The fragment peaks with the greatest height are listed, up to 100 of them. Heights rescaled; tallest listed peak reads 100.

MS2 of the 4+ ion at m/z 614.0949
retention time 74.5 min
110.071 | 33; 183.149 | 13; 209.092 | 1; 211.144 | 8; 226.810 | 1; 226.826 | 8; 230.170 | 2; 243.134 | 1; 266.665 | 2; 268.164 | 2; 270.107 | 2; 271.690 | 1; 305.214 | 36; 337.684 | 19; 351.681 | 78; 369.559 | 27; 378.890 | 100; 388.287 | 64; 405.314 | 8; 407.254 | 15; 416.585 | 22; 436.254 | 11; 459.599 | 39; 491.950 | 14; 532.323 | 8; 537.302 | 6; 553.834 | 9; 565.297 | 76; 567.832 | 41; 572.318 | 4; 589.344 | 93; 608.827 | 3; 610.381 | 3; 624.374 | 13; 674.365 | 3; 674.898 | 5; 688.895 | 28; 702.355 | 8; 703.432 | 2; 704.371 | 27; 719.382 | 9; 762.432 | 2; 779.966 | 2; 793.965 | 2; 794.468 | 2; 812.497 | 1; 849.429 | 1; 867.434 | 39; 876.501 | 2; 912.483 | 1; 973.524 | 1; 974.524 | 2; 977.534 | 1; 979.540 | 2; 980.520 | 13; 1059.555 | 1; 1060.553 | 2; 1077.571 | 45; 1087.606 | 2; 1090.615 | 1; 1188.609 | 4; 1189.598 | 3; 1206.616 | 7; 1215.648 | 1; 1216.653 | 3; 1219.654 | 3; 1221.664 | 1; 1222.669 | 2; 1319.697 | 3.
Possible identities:
  (+304.21)-MEHK(+304.21)IEPLYDGPLFR (99%)
Chemical formula: C101[13C]14H179N23[15N]4O29S
Calculated monoisotopic mass: 2452.3434 Da
Cleavages seen: 11 of 14
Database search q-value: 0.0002
Source protein: Glutamate dehydrogenase (Bd0717, Q6MPX2)
Species: Bdellovibrio bacteriovorus
Order taken from the database: P12-R15
Ion assignments:
imm. H: 110.071
internal PL-CO: 183.149
internal PL: 211.144
internal IE: 243.134
y4 2+: 266.665
internal GPL: 268.164
internal DGP: 270.107
tag ion: 305.214
b3 2+: 351.681
b4 3+: 378.890
b5 3+: 416.585
b1: 436.254
b6 3+: 459.599
b7 3+: 491.950
y4: 532.323
a2: 537.302
b2: 565.297
b4 2+: 567.832
y5-NH3: 572.318
y5: 589.344
b5 2+: 624.374
a3: 674.365
b6 2+: 688.895
b3: 702.355
y6: 704.371
b8 2+: 793.965
b8 2+ iso1: 794.468
internal EHK(+304.21)I: 812.497
y7-H2O: 849.429
y7: 867.434
y12 2+: 876.501
y8: 980.520
y9-H2O: 1059.555
y9-NH3: 1060.553
y9: 1077.571
y10-H2O: 1188.609
y10: 1206.616
y11: 1319.697

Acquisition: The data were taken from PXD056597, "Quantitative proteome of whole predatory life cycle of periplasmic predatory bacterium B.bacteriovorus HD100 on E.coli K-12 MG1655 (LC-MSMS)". Sampled organism(s): Bdellovibrio bacteriovorus HD100. Conditions of this sample: strain: HD100 and K-12 MG1655; material: cell pellet; genotype: wild type; medium: Ca/HEPES buffer. The peptides result from digestion with trypsin. Instrument used: Orbitrap Fusion Lumos.